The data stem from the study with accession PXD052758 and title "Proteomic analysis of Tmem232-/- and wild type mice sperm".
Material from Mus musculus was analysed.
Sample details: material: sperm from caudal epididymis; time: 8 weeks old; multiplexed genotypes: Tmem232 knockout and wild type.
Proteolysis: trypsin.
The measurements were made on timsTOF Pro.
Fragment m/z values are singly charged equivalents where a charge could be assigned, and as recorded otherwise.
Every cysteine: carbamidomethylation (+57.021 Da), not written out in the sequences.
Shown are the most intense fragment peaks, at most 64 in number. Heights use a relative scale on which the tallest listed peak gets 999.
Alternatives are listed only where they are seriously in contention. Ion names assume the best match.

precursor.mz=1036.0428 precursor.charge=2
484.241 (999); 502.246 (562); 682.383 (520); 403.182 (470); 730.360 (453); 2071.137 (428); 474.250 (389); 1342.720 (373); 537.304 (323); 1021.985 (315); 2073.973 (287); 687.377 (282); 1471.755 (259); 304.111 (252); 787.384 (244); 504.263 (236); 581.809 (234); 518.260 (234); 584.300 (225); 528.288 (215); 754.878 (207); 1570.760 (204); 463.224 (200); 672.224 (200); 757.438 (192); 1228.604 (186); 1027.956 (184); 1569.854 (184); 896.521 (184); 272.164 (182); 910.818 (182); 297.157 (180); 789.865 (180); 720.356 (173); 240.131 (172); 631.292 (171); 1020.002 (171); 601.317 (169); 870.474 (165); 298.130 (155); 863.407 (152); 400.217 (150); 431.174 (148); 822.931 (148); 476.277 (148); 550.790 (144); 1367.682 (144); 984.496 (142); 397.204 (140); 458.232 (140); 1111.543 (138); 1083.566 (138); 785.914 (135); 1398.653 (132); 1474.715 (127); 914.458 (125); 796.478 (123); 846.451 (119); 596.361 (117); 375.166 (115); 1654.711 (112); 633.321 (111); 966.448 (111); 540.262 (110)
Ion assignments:
- y6, 682.383
- y8 +TL, 896.521
- y14, 1569.854
- b4, 403.182
- b5 +V, 502.246
- b6 +V, 601.317
- b7 +E, 730.360
- b5-H2O, 484.241
- int SDT, 304.111
- int PYN, 375.166
- int NATL, 400.217
Putative IDs:
1) VSDTVVEPYNATLSVHQLV (prob. 0.75)